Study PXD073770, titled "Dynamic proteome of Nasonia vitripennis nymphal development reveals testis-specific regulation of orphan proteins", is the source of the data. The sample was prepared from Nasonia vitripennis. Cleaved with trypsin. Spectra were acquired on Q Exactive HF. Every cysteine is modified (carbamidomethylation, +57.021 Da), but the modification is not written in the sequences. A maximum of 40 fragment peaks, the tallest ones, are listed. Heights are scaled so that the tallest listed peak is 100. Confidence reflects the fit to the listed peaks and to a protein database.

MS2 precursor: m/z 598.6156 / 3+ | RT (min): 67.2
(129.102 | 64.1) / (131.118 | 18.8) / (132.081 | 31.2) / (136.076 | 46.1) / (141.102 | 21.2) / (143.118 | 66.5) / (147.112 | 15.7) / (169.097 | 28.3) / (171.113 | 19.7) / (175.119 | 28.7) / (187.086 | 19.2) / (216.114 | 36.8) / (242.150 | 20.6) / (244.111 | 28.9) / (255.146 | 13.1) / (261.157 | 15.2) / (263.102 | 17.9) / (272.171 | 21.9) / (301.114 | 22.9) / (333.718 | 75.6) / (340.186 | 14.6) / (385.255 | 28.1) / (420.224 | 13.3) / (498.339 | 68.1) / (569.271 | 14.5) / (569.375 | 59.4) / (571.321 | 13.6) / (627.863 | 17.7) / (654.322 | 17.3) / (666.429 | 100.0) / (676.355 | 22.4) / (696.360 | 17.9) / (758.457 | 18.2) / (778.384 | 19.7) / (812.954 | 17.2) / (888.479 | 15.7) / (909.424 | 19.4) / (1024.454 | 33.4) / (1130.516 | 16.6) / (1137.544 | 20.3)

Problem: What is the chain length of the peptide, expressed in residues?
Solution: 15 residues.

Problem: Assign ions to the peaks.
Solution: 175.119 y1, 778.384 y6, 909.424 y7, 1024.454 y8, 1137.544 y9, 569.271 y9(2+), 654.322 y11(2+), 244.111 b2, 216.114 a2

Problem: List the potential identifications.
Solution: GWDQGLLDMCVSEKR, 0.99
Likely interfering peptide: YKQYLFDGDPAIIPR, 3+, precursor 599.32. Ions: 272.171 y2, 385.255 y3, 420.224 b3, 498.339 y4, 569.375 y5, 666.429 y6, 1130.516 b9